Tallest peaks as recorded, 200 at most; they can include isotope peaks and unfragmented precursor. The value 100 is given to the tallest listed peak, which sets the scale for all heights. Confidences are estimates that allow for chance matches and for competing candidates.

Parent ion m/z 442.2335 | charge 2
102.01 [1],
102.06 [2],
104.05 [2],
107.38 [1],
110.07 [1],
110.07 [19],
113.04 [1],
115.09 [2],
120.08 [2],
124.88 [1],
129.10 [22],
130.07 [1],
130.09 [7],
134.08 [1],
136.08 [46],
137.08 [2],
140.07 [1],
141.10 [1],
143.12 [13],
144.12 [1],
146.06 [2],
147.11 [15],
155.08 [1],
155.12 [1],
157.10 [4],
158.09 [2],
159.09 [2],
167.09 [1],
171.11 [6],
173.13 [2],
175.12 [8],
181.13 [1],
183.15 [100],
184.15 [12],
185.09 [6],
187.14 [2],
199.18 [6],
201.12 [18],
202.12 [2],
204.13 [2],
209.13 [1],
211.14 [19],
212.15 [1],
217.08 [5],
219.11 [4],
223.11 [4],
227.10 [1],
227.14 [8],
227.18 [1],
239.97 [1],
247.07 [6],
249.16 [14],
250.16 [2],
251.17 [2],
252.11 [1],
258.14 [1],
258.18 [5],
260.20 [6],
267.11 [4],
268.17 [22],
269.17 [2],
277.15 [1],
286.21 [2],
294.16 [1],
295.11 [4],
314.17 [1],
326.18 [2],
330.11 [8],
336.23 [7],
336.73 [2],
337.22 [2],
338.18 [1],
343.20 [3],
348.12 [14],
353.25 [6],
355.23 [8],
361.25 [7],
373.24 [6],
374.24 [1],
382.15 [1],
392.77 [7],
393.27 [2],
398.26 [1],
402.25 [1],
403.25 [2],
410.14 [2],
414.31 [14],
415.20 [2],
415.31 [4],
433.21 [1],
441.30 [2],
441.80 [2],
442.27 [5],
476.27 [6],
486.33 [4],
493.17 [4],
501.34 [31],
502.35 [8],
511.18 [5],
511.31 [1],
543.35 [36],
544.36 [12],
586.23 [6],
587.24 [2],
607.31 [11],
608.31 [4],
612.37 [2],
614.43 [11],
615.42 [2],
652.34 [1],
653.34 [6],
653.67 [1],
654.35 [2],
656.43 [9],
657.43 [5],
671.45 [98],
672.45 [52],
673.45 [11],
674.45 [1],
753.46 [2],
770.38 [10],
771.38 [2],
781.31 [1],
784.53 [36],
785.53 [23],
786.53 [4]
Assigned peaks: y1 +K (147.11); y2 +I (260.20); y3 +T (361.25); y4 +D (476.27); y5 +M (607.31); y6 +Y (770.38); b2 +IY (277.15); y1-H2O (129.10); y1-NH3 (130.09); a2 (249.16); immonium M (104.05); immonium Y (136.08); immonium Y M+1 (137.08); a2 M+1 (250.16); y5 M+1 (608.31); y6 M+1 (771.38)
Best match: IYMDTIK
Assignment confidence: 0.99
Formula: C40H66N8O12S
Calculated monoisotopic mass: 882.4521 Da
Share of listed intensity explained: 16%
Backbone bonds with an ion: 6 of 6
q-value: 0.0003
Source protein: Cytochrome P450 51 (NCU02624, Q7SDI6)
Organism: Neurospora crassa
Precursor neutral mass: 882.452 Da
Residues whose order the peaks leave open: none

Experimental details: The sample originates from Neurospora crassa. The sample: strain: FGSC 2489; genotype: wild type; medium: Vogel's salts, pre-grown on 2% sucrose; treatment: cellobiose; dose: 0.5%; time: 2 minute. Digestion protease: trypsin. The spectra were recorded on Q Exactive.